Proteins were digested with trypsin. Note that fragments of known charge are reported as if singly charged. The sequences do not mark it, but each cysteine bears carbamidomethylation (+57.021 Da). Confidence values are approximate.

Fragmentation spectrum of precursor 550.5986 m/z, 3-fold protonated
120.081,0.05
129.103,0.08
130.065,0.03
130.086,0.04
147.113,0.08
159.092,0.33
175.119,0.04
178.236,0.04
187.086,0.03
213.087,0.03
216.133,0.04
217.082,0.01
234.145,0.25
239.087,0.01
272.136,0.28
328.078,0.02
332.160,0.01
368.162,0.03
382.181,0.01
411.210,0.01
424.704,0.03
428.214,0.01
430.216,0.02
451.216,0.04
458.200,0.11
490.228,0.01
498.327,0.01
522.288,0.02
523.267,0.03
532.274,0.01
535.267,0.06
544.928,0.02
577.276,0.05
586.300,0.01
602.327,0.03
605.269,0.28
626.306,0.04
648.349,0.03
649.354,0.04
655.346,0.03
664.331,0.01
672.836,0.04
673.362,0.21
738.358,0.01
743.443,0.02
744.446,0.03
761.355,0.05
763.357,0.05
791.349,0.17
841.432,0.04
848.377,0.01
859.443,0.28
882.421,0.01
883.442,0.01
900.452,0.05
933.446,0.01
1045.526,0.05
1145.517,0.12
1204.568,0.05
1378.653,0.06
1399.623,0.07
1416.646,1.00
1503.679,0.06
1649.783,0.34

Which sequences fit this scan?
RN[Deamidated]GEFWWARPDSK (prob. 99%)

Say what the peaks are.
imm(F) = 120.081, y1-H2O = 129.103, y1-NH3 = 130.086, y1 = 147.113, imm(W) = 159.092, PD internal = 213.087, y2-H2O = 216.133, y2 = 234.145, b2 = 272.136, y4-H2O = 428.214, b4 = 458.200, y8²⁺ = 523.267, prec-NH3³⁺ = 544.928, a5 = 577.276, y5 = 602.327, b5 = 605.269, y6 = 673.362, a6 = 763.357, b6 = 791.349, y7-H2O = 841.432, y7 = 859.443, y8 = 1045.526, b9 = 1204.568, y11 = 1378.653, b11-NH3 = 1399.623, b11 = 1416.646, b12 = 1503.679, prec = 1649.783

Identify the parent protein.
S-adenosylmethionine synthase (SFRICE_013695, A0A2H1WQI2, Spodoptera frugiperda), residues 248 to 260 (not unique: other genes encoding it, 2).